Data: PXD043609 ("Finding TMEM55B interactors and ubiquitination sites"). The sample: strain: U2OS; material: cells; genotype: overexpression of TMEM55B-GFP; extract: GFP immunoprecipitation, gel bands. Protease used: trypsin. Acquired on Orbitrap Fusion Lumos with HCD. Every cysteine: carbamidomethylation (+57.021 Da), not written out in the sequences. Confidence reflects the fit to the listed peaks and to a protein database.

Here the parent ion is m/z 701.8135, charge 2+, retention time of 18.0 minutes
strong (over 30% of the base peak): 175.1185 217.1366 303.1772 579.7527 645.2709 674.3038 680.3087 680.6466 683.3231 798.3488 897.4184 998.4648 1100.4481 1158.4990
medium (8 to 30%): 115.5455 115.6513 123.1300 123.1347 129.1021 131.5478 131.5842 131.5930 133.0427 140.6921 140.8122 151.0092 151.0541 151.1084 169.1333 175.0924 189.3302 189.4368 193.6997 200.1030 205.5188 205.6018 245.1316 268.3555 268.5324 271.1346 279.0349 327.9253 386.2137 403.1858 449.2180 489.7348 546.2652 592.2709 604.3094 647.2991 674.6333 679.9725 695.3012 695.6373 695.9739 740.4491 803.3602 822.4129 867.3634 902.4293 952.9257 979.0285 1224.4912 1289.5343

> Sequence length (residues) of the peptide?
Residues: 11.

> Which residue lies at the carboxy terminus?
Arginine, written R.

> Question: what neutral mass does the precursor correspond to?
That works out to 1401.612 Da: (m/z − 1.00728) × 2.

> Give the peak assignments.
* 175.1185 = y1 +R
* 303.1772 = y2 +Q
* 546.2652 = y4 +QD
* 683.3231 = y5 +H
* 798.3488 = y6 +D
* 897.4184 = y7 +V
* 998.4648 = y8 +T
* 1158.4990 = y9 +C
* 579.7527 = y9++
* 1289.5343 = y10 +M
* 645.2709 = y10++
* 245.1316 = b2 +IM
* 1100.4481 = b9
* 217.1366 = a2
* 133.0427 = Imm-C(cam)

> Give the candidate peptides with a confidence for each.
IMCTVDHQDQR
Assignment confidence: 0.99
Could also be: -

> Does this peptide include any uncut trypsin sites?
None were missed.

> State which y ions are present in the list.
y1, y2, y4, y5, y6, y7, y8, y9 and y10.

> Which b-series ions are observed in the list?
b2 and b9.

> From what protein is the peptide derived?
E3 ubiquitin-protein ligase RNF213 (RNF213, Q63HN8), residues 1323 to 1333.